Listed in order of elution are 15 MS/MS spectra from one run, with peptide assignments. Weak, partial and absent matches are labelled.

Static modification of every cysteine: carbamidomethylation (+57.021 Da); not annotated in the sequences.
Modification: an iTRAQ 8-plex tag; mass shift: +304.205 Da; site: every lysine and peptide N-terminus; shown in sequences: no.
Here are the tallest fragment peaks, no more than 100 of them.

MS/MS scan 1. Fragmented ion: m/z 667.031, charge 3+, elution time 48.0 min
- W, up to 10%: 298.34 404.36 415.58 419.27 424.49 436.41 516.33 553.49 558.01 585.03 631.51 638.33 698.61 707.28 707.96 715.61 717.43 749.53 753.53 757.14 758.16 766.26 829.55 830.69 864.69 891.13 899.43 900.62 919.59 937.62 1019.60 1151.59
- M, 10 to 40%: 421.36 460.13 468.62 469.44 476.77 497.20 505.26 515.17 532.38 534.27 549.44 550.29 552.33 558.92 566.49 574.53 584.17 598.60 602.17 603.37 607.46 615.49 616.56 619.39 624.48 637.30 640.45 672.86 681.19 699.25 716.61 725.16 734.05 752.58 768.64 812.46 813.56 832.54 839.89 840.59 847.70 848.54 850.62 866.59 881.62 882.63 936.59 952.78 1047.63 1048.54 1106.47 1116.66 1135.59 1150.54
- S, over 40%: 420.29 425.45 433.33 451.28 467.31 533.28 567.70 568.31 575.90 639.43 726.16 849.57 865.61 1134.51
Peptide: none found

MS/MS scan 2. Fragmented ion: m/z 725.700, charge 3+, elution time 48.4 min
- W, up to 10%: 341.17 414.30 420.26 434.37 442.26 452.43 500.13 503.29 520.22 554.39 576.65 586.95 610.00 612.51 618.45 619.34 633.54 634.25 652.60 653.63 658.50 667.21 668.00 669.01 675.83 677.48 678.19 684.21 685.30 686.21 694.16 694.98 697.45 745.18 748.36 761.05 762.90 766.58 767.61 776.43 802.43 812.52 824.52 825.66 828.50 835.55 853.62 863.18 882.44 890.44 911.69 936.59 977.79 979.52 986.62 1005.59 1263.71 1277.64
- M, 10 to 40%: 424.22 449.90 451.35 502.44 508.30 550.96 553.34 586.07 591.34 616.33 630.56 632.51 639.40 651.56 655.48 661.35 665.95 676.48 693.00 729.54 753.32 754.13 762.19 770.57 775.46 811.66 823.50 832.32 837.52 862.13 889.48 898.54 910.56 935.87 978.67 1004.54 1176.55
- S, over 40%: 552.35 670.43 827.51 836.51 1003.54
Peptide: unknown

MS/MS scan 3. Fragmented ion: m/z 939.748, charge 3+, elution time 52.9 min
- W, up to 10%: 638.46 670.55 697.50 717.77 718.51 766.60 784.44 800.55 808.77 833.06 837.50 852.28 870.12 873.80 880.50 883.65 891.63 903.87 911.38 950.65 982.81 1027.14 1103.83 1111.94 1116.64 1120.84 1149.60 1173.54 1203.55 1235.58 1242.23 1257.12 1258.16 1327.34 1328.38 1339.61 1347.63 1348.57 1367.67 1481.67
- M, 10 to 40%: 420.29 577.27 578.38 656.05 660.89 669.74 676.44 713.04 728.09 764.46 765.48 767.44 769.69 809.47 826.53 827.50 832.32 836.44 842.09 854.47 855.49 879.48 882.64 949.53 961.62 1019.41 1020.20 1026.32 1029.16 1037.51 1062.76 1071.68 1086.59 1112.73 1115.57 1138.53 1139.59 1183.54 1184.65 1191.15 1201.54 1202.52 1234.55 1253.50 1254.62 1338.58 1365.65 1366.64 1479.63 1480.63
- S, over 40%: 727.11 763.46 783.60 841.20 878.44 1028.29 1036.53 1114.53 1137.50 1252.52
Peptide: DW[Dioxidation]ESPYSHNLDTSADSVGNACR
Confidence: strong
What each peak is: 420.29 = b(1), 577.27 = y(5), 578.38 = y(5) isotope, 638.46 = b(2), 676.44 = y(6), 727.11 = b(9)++, 763.46 = y(7), 764.46 = y(7) isotope, 767.44 = b(3), 783.60 = b(10)++, 808.77 = y(15)++, 836.44 = b(4)-H2O, 837.50 = b(4)-H2O isotope, 841.20 = b(11)++, 854.47 = b(4), 855.49 = b(4) isotope, 878.44 = y(8), 879.48 = y(8) isotope, 882.64 = b(12)-H2O++, 891.63 = b(12)++, 949.53 = y(9), 950.65 = y(9) isotope, 961.62 = b(14)-H2O++, 1026.32 = y(19)++, 1028.29 = b(15)++, 1036.53 = y(10), 1037.51 = y(10) isotope, 1062.76 = b(16)-H2O++, 1071.68 = b(16)++, 1086.59 = a(6), 1114.53 = b(6), 1115.57 = b(6) isotope, 1137.50 = y(11), 1138.53 = y(11) isotope, 1149.60 = b(18)++, 1173.54 = a(7), 1183.54 = b(7)-H2O, 1184.65 = b(7)-H2O isotope, 1201.54 = b(7), 1202.52 = b(7) isotope, 1234.55 = y(12)-H2O, 1235.58 = y(12)-H2O isotope, 1242.23 = b(20)++, 1252.52 = y(12), 1253.50 = y(12) isotope, 1338.58 = b(8), 1339.61 = b(8) isotope, 1347.63 = y(13)-H2O, 1365.65 = y(13), 1366.64 = y(13) isotope, 1479.63 = y(14), 1480.63 = y(14) isotope

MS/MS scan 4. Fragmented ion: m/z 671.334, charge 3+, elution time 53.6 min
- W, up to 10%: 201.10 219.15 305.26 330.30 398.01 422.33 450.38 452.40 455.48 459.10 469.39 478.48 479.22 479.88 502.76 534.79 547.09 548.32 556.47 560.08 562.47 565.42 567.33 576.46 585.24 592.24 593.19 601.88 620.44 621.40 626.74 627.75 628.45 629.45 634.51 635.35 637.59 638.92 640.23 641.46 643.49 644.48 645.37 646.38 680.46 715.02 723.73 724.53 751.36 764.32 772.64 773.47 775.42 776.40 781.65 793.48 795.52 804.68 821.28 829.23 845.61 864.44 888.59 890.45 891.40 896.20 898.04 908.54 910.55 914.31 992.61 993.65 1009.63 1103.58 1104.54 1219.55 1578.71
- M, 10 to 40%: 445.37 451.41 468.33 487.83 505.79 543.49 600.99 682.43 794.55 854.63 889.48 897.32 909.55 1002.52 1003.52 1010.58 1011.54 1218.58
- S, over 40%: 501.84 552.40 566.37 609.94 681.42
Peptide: YCM[Oxidation]NITDIDDK
Confidence: very strong
What each peak is: 445.37 = b(4)++, 451.41 = y(1), 452.40 = y(1) isotope, 455.48 = y(5)++, 468.33 = b(1), 469.39 = b(1) isotope, 501.84 = b(5)++, 505.79 = y(6)++, 543.49 = b(6)-H2O++, 552.40 = b(6)++, 562.47 = y(7)++, 566.37 = y(2), 567.33 = y(2) isotope, 600.99 = b(7)-H2O++, 609.94 = b(7)++, 628.45 = b(2), 629.45 = b(2) isotope, 681.42 = y(3), 682.43 = y(3) isotope, 775.42 = b(3), 794.55 = y(4), 795.52 = y(4) isotope, 889.48 = b(4), 890.45 = b(4) isotope, 909.55 = y(5), 910.55 = y(5) isotope, 992.61 = y(6)-H2O, 993.65 = y(6)-H2O isotope, 1002.52 = b(5), 1003.52 = b(5) isotope, 1010.58 = y(6), 1011.54 = y(6) isotope, 1103.58 = b(6), 1104.54 = b(6) isotope, 1218.58 = b(7), 1219.55 = b(7) isotope

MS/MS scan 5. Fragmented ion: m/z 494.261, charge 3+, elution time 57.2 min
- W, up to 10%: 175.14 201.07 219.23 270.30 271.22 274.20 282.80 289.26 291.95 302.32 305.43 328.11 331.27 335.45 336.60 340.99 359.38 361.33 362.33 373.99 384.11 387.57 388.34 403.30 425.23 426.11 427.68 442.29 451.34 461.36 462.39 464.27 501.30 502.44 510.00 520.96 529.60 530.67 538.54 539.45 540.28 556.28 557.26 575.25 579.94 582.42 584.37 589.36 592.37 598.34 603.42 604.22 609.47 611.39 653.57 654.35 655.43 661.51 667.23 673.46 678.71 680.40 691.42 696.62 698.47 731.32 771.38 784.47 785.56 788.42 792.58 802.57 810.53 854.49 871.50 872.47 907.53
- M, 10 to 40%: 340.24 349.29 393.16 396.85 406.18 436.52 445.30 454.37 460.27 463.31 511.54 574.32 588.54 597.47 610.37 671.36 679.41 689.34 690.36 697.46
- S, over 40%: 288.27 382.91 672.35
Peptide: TGFSLD[Dehydrated]NGDLR
Confidence: weak
Competing matches: TGFS[Dehydrated]LDNGDLR (very weak)
Too few site-determining ions to place the modification firmly.
What each peak is for the first candidate: 175.14 = y(1), 288.27 = y(2), 349.29 = b(4)++, 393.16 = y(7)++, 396.85 = b(5)-H2O++, 403.30 = y(3), 406.18 = b(1) or b(5)++, 436.52 = y(8)++, 442.29 = y(4)-H2O, 445.30 = b(2)-H2O or b(6)-H2O++, 454.37 = b(6)++, 460.27 = y(4), 461.36 = y(4) isotope, 463.31 = b(2), 464.27 = b(2) isotope, 511.54 = b(7)++, 557.26 = y(5)-NH3, 574.32 = y(5), 575.25 = y(5) isotope, 582.42 = a(3), 588.54 = b(9)-H2O++, 592.37 = b(3)-H2O, 597.47 = b(9)++, 610.37 = b(3), 611.39 = b(3) isotope, 671.36 = y(6), 679.41 = b(4)-H2O, 680.40 = b(4)-H2O isotope, 697.46 = b(4), 698.47 = b(4) isotope, 784.47 = y(7), 810.53 = b(5), 871.50 = y(8), 907.53 = b(6)

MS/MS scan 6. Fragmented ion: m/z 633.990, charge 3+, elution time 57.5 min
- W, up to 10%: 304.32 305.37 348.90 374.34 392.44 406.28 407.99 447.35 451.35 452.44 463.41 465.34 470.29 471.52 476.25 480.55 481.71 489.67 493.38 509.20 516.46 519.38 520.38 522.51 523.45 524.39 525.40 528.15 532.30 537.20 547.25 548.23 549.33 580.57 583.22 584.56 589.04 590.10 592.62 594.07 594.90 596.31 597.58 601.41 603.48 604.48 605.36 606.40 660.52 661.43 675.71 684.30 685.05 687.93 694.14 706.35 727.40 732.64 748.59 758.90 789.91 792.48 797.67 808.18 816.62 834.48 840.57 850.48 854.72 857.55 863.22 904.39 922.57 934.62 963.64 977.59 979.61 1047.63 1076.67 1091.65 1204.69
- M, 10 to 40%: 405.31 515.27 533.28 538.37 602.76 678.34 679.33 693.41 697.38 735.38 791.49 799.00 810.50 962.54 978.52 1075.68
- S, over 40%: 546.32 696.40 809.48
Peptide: STP[Oxidation]EDQILYQTER
Confidence: moderate
What each peak is: 304.32 = y(2), 405.31 = y(3), 406.28 = y(3) isotope, 465.34 = a(2), 489.67 = b(6)++, 493.38 = b(2), 515.27 = y(4)-H2O, 533.28 = y(4), 546.32 = b(7)++, 602.76 = b(8)++, 606.40 = b(3), 678.34 = y(5)-H2O, 684.30 = b(9)++, 696.40 = y(5), 697.38 = y(5) isotope, 735.38 = b(4), 791.49 = y(6)-H2O, 792.48 = y(6)-H2O isotope, 799.00 = b(11)++, 809.48 = y(6), 810.50 = y(6) isotope, 850.48 = b(5), 922.57 = y(7), 978.52 = b(6), 979.61 = b(6) isotope, 1091.65 = b(7), 1204.69 = b(8)

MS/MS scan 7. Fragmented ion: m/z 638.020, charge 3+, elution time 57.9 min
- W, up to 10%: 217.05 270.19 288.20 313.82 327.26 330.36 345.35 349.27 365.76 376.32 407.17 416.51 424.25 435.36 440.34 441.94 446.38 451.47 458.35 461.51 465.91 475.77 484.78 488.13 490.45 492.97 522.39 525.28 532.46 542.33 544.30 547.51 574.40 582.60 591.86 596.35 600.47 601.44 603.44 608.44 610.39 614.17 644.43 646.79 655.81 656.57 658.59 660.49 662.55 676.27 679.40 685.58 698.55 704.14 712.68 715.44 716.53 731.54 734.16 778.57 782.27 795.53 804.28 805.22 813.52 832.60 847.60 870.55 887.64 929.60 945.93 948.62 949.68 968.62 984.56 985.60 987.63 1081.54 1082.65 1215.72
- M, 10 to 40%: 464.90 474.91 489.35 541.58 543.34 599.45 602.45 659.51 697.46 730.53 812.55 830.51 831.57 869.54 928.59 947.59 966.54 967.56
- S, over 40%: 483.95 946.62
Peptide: no peptide assigned

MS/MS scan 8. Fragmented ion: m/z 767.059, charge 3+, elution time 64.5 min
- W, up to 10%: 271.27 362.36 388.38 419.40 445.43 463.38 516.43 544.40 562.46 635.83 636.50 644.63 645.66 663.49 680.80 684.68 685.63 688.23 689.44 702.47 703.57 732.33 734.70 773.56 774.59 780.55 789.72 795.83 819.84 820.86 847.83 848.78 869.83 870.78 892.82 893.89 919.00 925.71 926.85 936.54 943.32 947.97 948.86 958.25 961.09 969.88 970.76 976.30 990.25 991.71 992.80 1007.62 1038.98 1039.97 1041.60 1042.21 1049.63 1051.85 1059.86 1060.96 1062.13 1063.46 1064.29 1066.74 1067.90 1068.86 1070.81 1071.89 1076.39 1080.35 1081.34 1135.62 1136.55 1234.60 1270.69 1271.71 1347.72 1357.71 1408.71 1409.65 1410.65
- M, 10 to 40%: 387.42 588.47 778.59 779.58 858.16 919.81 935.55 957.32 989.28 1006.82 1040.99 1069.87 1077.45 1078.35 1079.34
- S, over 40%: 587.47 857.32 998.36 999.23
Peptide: GTVTDFSGFD[Dehydrated]GRADAEVLR
Confidence: moderate
What each peak is: 362.36 = b(1), 387.42 = y(3), 388.38 = y(3) isotope, 445.43 = b(2)-H2O, 463.38 = b(2), 516.43 = y(4), 562.46 = b(3), 587.47 = y(5), 588.47 = y(5) isotope, 644.63 = y(12)++, 663.49 = b(4), 702.47 = y(6), 703.57 = y(6) isotope, 773.56 = y(7), 774.59 = y(7) isotope, 778.59 = b(5), 779.58 = b(5) isotope, 857.32 = b(14)++, 869.83 = y(16)++, 925.71 = b(6), 926.85 = b(6) isotope, 957.32 = b(16)++, 969.88 = y(18)++, 1006.82 = b(17)++, 1063.46 = b(18)++, 1069.87 = b(8), 1070.81 = b(8) isotope

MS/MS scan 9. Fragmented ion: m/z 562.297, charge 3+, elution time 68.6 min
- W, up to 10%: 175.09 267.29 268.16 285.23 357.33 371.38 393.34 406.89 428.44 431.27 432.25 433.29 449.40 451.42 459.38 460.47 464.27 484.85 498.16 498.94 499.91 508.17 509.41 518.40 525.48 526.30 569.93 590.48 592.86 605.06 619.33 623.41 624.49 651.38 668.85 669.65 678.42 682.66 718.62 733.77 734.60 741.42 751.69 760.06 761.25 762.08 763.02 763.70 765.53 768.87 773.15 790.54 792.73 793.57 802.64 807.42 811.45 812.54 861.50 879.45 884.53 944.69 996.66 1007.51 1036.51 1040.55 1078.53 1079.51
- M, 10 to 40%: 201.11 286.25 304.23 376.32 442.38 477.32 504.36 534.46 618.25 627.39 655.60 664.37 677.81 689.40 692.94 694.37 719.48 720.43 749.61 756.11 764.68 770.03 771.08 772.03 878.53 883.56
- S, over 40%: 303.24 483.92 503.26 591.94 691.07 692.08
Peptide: ATLEAAIADAEQR + a sodium ion in place of a proton (+21.982 Da) (site open)
Confidence: strong
What each peak is: 175.09 = y(1), 285.23 = y(2)-H2O, 286.25 = y(2)-NH3, 303.24 = y(2), 376.32 = b(1), 432.25 = y(3), 442.38 = b(6)++, 449.40 = a(2), 459.38 = b(2)-H2O, 460.47 = b(2)-H2O isotope, 477.32 = b(2), 498.94 = b(7)++, 503.26 = y(4), 504.36 = y(4) isotope, 534.46 = b(8)++, 590.48 = b(3), 591.94 = b(9)++, 605.06 = y(11)++, 618.25 = y(5), 619.33 = y(5) isotope, 627.39 = b(10)++, 655.60 = y(12)++, 689.40 = y(6), 692.08 = b(11)++, 741.42 = b(4), 756.11 = b(12)++, 812.54 = b(5), 883.56 = b(6), 884.53 = b(6) isotope, 996.66 = b(7), 1078.53 = y(10)-NH3, 1079.51 = y(10)-NH3 isotope

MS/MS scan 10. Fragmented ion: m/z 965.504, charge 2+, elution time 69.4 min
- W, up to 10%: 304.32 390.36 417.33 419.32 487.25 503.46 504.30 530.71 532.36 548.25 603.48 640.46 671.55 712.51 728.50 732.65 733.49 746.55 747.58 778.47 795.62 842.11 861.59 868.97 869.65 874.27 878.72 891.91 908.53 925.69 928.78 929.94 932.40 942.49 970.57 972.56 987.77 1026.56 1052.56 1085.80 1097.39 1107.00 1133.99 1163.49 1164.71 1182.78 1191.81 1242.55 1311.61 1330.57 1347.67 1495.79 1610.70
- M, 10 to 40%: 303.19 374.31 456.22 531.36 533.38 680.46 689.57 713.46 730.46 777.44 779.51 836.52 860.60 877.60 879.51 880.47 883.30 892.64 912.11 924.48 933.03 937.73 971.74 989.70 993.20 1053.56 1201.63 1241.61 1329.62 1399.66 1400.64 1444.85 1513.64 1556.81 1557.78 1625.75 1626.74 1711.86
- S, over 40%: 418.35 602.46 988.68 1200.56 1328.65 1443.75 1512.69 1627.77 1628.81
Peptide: LLASGNQPDQDIAHF
Confidence: very strong
What each peak is: 303.19 = y(2), 374.31 = y(3), 390.36 = a(1), 418.35 = b(1), 419.32 = b(1) isotope, 487.25 = y(4), 503.46 = a(2), 531.36 = b(2), 532.36 = b(2) isotope, 602.46 = b(3) or y(5), 671.55 = b(4)-H2O, 689.57 = b(4), 713.46 = y(6)-NH3, 728.50 = b(5)-H2O, 730.46 = y(6), 746.55 = b(5), 747.58 = b(5) isotope, 860.60 = b(6), 861.59 = b(6) isotope, 883.30 = b(14)++, 924.48 = y(8)-H2O, 942.49 = y(8), 970.57 = b(7)-H2O, 988.68 = b(7), 989.70 = b(7) isotope, 1052.56 = y(9)-H2O, 1053.56 = y(9)-NH3, 1085.80 = b(8), 1182.78 = b(9)-H2O, 1200.56 = b(9), 1201.63 = b(9) isotope, 1241.61 = y(11), 1242.55 = y(11) isotope, 1328.65 = y(12), 1329.62 = y(12) isotope, 1399.66 = y(13), 1400.64 = y(13) isotope, 1443.75 = b(11), 1444.85 = b(11) isotope, 1495.79 = y(14)-NH3, 1512.69 = y(14), 1513.64 = y(14) isotope, 1556.81 = b(12), 1557.78 = b(12) isotope, 1627.77 = b(13), 1628.81 = b(13) isotope

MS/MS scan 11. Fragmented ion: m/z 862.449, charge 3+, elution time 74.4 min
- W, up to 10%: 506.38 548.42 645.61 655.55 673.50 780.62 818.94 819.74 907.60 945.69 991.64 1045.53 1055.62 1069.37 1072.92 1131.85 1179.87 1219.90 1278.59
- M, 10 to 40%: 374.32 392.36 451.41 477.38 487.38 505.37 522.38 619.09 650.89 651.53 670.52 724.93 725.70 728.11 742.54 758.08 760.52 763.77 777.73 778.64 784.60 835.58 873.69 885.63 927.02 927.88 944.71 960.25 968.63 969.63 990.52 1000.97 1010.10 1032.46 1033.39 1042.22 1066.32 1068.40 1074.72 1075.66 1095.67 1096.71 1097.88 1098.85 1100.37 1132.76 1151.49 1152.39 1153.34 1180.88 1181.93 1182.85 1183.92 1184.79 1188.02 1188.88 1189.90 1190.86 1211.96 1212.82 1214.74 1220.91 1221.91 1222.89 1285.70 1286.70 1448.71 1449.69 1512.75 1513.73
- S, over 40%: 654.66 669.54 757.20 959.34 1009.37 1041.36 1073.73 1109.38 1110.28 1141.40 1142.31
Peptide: SLPASLAEPDFVM[Oxidation]TDFAK plus a sodium ion in place of a proton (+21.982 Da), site not determined
Confidence: strong
What each peak is: 392.36 = b(1), 451.41 = y(1), 477.38 = a(2), 487.38 = b(2)-H2O, 505.37 = b(2), 506.38 = b(2) isotope, 522.38 = y(2), 651.53 = y(3)-H2O, 654.66 = b(10)++, 669.54 = y(3), 670.52 = y(3) isotope, 673.50 = b(4), 728.11 = b(11)++, 742.54 = b(5)-H2O, 757.20 = y(10)++, 760.52 = b(5), 777.73 = b(12)++, 784.60 = y(4), 873.69 = b(6), 885.63 = y(5), 944.71 = b(7), 945.69 = b(7) isotope, 959.34 = b(15)++, 1041.36 = y(16)++, 1055.62 = b(8)-H2O, 1068.40 = b(17)++, 1073.73 = b(8), 1074.72 = b(8) isotope, 1097.88 = y(17)++, 1512.75 = y(10), 1513.73 = y(10) isotope

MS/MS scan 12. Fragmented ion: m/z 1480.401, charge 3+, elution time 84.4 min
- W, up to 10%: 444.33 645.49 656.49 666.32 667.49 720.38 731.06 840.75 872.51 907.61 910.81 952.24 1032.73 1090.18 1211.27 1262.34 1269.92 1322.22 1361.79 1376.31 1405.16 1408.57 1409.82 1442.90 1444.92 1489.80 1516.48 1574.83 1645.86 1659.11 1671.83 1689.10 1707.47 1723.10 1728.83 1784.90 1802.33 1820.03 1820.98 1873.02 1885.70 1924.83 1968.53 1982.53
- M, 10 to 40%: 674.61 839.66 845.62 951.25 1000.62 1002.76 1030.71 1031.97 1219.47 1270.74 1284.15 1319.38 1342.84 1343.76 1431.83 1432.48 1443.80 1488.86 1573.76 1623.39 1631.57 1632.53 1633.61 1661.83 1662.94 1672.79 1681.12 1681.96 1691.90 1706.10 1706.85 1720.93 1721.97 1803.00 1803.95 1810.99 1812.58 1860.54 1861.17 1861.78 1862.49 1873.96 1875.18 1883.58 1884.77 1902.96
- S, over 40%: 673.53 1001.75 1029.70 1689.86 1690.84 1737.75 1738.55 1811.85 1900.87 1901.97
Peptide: RVLPCVPSEEW[Dioxidation]PNPPTLQEAGLSHTEVLFVQDLTDE
Confidence: very weak
What each peak is: 645.49 = a(3), 656.49 = b(3)-NH3, 673.53 = b(3), 674.61 = b(3) isotope, 720.38 = y(6), 845.62 = b(11)++, 951.25 = b(13)++, 1001.75 = y(18)++ or a(6), 1029.70 = b(6), 1030.71 = b(6) isotope, 1219.47 = b(18)++, 1319.38 = b(20)++, 1342.84 = b(9), 1343.76 = b(9) isotope, 1408.57 = y(12), 1443.80 = a(10), 1516.48 = b(24)++, 1631.57 = b(26)++, 1671.83 = b(11)-H2O or b(27)-H2O++, 1681.12 = b(27)++, 1689.86 = b(11), 1690.84 = b(11) isotope, 1706.10 = y(30)++, 1737.75 = b(28)++, 1784.90 = y(16)-H2O, 1803.00 = y(16), 1803.95 = y(16) isotope, 1810.99 = b(29)++, 1860.54 = b(30)++, 1873.02 = a(13), 1873.96 = y(17), 1900.87 = b(13), 1901.97 = b(13) isotope, 1924.83 = b(31)++

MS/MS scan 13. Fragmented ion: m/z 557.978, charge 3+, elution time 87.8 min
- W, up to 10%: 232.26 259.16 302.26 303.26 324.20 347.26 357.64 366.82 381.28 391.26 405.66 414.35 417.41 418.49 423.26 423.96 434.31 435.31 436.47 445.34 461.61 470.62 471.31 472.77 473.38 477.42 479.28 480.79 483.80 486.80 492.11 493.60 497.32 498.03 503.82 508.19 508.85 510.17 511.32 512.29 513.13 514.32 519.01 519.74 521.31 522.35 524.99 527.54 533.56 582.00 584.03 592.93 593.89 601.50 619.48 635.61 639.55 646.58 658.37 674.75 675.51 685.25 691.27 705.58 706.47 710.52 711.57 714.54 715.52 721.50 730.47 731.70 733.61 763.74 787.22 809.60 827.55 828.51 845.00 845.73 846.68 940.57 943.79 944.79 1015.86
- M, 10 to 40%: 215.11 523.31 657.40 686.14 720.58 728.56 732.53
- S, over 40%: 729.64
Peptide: LGGSLIVAFEGSPV with a sodium ion in place of a proton (+21.982 Da) (unlocalised)
Confidence: strong
What each peak is: 215.11 = y(2), 302.26 = y(3), 472.77 = b(7)++, 510.17 = y(5), 511.32 = y(5) isotope, 582.00 = b(9)++, 601.50 = b(4)-H2O, 619.48 = b(4), 657.40 = y(6), 658.37 = y(6) isotope, 686.14 = b(11)++, 714.54 = b(5)-H2O, 715.52 = b(5)-H2O isotope, 720.58 = b(12)-H2O++, 728.56 = y(7), 729.64 = b(12)++, 732.53 = b(5), 733.61 = b(5) isotope, 845.73 = b(6), 846.68 = b(6) isotope, 940.57 = y(9), 944.79 = b(7), 1015.86 = b(8)

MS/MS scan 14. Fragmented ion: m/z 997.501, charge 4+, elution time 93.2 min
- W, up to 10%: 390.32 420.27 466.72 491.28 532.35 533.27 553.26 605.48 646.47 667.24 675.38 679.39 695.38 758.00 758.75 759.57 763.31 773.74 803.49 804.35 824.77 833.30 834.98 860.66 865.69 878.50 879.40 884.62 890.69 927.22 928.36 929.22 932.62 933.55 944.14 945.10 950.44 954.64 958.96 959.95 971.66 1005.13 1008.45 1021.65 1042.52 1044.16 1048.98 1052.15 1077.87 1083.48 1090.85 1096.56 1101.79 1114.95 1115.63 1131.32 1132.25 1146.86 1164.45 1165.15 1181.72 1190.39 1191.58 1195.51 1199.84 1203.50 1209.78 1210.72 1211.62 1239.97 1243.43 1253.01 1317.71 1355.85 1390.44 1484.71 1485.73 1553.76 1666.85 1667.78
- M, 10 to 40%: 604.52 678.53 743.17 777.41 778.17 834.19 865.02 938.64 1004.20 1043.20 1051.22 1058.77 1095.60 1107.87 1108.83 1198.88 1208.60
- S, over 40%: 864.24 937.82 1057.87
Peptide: DALAQEYLM[Dioxidation]ECIIQVFPDEFHLQTLNPFLR
Confidence: strong
What each peak is: 420.27 = b(1), 532.35 = y(4), 533.27 = y(4) isotope, 604.52 = b(3), 605.48 = b(3) isotope, 646.47 = y(5), 675.38 = b(4), 759.57 = y(6), 803.49 = b(5), 804.35 = b(5) isotope, 860.66 = y(7), 864.24 = y(14)++, 932.62 = b(6), 933.55 = b(6) isotope, 937.82 = y(15)++, 971.66 = y(8)-NH3, 1051.22 = y(17)++, 1057.87 = b(15)++, 1095.60 = b(7), 1096.56 = b(7) isotope, 1101.79 = y(9), 1107.87 = y(18)++, 1131.32 = b(16)++, 1164.45 = y(19)++, 1208.60 = b(8), 1209.78 = b(8) isotope, 1390.44 = y(22)++

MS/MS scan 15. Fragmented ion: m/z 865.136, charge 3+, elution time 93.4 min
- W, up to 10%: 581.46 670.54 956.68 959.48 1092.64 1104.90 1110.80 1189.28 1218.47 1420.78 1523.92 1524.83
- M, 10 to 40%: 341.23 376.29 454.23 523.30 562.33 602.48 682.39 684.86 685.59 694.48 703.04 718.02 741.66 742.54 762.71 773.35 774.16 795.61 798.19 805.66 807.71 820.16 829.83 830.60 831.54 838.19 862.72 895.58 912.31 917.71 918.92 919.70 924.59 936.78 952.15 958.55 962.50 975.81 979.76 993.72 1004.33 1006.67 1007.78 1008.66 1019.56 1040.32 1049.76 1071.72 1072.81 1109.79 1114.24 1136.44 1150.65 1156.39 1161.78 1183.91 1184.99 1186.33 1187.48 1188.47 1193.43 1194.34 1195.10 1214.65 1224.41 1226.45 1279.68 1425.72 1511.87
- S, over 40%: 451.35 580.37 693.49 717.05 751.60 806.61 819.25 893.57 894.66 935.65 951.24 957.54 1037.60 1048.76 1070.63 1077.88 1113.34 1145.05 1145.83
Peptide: no confident match

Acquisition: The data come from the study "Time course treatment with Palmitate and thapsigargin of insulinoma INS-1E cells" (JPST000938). The biological material was derived from Rattus rattus. Conditions of this sample: material: INS-1E insulinoma cells; strain: INS-1E. Peptides were produced with trypsin as the protease. Fragmentation was carried out by CID, with LTQ Orbitrap Velos as the instrument. Fragments were measured at unit resolution, so match them within 0.5 m/z.